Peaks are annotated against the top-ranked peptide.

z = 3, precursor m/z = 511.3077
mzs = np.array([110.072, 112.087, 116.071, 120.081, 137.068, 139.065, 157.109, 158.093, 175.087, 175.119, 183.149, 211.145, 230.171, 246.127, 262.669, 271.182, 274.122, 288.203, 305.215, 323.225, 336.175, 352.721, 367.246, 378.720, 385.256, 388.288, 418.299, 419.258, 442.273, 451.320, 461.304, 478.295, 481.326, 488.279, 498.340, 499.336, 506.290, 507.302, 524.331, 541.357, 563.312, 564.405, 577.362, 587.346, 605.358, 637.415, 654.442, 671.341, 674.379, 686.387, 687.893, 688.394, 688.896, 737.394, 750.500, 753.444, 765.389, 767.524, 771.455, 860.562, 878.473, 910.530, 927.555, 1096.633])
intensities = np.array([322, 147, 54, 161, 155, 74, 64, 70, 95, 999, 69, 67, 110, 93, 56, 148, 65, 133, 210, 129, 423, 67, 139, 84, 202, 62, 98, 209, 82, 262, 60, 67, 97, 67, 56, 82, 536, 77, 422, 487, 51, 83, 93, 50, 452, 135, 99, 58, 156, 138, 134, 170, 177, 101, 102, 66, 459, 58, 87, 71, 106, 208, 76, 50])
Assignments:
* 175.119 = y1+
* 541.357 = y4+
* 271.182 = y4++
* 654.442 = y5+
* 767.524 = y6+
* 927.555 = y7+
* 419.258 = b1+
* 506.290 = b2+
* 605.358 = b3+
* 765.389 = b4+
* 878.473 = b5+
* 157.109 = y1-H2O+
* 158.093 = y1-NH3+
* 524.331 = y4-NH3+
* 262.669 = y4-NH3++
* 637.415 = y5-NH3+
* 750.500 = y6-NH3+
* 910.530 = y7-NH3+
* 1096.633 = y9-NH3+
* 488.279 = b2-H2O+
* 587.346 = b3-H2O+
* 478.295 = a2+
* 577.362 = a3+
* 737.394 = a4+
* 183.149 = int. IP-CO
* 211.145 = int. IP
* 246.127 = int. C(cam)I-CO
* 274.122 = int. C(cam)I
* 367.246 = int. PLR
* 112.087 = imm(R-NH3)
* 305.215 = intact tag
ID: (tmtpro)-NSVC(cam)IIPLRR
Certainty: 99%
PTMs: a TMTpro tag on the N-terminus and carbamidomethylation on C4
Formula: C60[13C]7H119N19[15N]2O17S
Theoretical neutral mass: 1530.8989 Da
Intensity explained: 59%
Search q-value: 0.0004
Taxon: Homo sapiens
Measured neutral mass: 1530.901 Da
Residues the ladder does not order: P7-R9

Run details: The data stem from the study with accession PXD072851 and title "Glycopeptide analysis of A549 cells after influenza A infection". Host proteins cross-linked to influenza A haemagglutinin were knocked down by siRNA in A549 cells, and the effect on the host proteome and on haemagglutinin glycosylation after infection was measured. Full proteome and glycopeptide-enriched samples were TMT-labelled, pooled and pre-fractionated before LC-MS/MS; these runs are full-proteome fractions of one TMT set. Conditions of this sample: organism: Homo sapiens; influenza A virus; strain: A549; material: cells; fraction: F13. The proteins were cleaved with trypsin. Precursor fragmentation: HCD.